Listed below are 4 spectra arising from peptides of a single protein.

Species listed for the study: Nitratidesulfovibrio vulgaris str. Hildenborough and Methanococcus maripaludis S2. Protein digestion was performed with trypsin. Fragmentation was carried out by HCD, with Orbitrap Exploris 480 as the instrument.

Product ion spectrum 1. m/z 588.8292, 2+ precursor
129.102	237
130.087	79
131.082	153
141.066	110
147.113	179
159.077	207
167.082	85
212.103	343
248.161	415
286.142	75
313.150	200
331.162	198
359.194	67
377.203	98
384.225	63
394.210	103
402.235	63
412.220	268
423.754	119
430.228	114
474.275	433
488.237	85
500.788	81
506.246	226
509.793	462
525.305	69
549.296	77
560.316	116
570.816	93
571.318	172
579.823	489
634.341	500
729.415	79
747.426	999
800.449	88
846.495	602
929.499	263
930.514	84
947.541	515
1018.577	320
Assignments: 747.426 y6; 846.495 y7; 947.541 y8; 634.341 y5; 579.823 precursor-H2O^2+; 509.793 y9^2+; 474.275 y8^2+; 248.161 y2; 212.103 b3-H2O; 1018.577 y9; 412.220 b5-H2O; 929.499 b9; 129.102 y1-H2O; 506.246 y4; 159.077 b2; 313.150 b4-H2O; 331.162 b4; 147.113 y1; 131.082 a2; 423.754 y7^2+; 560.316 y10^2+; 430.228 b5; 141.066 b2-H2O; 377.203 y3; 800.449 b8; 488.237 y4-H2O; 930.514 y8-NH3; 500.788 y9-H2O^2+; 729.415 y6-H2O; 130.087 y1-NH3; 525.305 b6-H2O; 359.194 y3-H2O; 402.235 a5
What it could be:
* GTATVIKEETK, probability 99%

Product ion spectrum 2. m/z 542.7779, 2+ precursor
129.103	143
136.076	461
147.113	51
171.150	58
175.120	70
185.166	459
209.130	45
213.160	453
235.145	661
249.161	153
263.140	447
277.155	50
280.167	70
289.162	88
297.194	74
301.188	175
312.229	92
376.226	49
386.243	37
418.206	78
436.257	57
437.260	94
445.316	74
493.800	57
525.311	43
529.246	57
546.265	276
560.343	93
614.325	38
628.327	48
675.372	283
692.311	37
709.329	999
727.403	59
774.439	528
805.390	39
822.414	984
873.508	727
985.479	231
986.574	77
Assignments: 709.329 y5; 822.414 y6; 235.145 a2; 136.076 imm. Y; 263.140 b2; 546.265 y4; 985.479 y7; 249.161 internal-YI-CO; 289.162 y2; 418.206 y3; 175.120 y1; 277.155 internal-YI; 376.226 b3; 805.390 y6-NH3
What it could be:
* VYIYQENR, probability 99%
Further peaks fit a co-eluting peptide: VLVVDDGKLK [z=2] - 147.113 y1; 213.160 b2; 312.229 b3; 445.316 y4; 560.343 y5; 675.372 y6; 774.439 y7; 873.508 y8

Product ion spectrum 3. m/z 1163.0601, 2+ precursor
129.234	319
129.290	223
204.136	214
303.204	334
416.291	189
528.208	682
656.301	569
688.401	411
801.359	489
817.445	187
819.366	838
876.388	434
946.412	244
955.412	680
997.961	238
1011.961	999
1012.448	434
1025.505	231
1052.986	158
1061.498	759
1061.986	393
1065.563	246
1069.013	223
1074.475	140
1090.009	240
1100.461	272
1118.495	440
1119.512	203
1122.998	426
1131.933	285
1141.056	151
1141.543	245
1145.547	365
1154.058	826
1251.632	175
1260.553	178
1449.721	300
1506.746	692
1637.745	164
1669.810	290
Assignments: 1011.961 b19^2+; 819.366 b7; 1154.058 precursor-H2O^2+; 1061.498 b20^2+; 1506.746 y15; 528.208 b5; 955.412 b18^2+; 656.301 b6; 801.359 b7-H2O; 876.388 b8; 688.401 y7; 303.204 y3; 1449.721 y14; 1669.810 y16; 1065.563 y10; 946.412 b18-H2O^2+; 1090.009 b21^2+; 1025.505 y19^2+; 1069.013 y20^2+; 204.136 y2; 416.291 y4; 817.445 y8; 1260.553 b12; 1251.632 y12; 1052.986 b20-NH3^2+; 1074.475 b10
What it could be:
* TSSHDKYGPTGETFEGTNIVGK, probability 99%

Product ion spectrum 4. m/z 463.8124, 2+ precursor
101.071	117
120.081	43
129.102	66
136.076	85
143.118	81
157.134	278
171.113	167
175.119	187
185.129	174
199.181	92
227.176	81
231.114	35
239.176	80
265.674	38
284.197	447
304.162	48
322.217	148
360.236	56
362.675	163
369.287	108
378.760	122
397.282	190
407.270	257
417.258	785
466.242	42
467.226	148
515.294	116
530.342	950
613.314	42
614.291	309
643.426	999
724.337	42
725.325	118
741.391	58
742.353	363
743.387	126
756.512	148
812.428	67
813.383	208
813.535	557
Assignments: 643.426 y6; 530.342 y5; 417.258 y4; 813.535 y8; 284.197 b3; 407.270 y8^2+; 397.282 b4; 175.119 y1; 171.113 b2; 322.217 y6^2+; 756.512 y7; 378.760 y7^2+; 369.287 a4; 199.181 internal-IL-CO; 143.118 a2; 227.176 internal-IL; 360.236 y3; 265.674 y5^2+
What it could be:
* IGILIGGKR, probability 99%

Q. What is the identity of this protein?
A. UPF0288 protein MMP0154 (MMP0154, Q6M0W4, Methanococcus maripaludis).

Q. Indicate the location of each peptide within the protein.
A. GTATVIKEETK (35-45), IGILIGGKR (145-153), VYIYQENR (267-274), TSSHDKYGPTGETFEGTNIVGK (455-476).

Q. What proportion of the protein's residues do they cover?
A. A total of 50 of 501 residues (10%).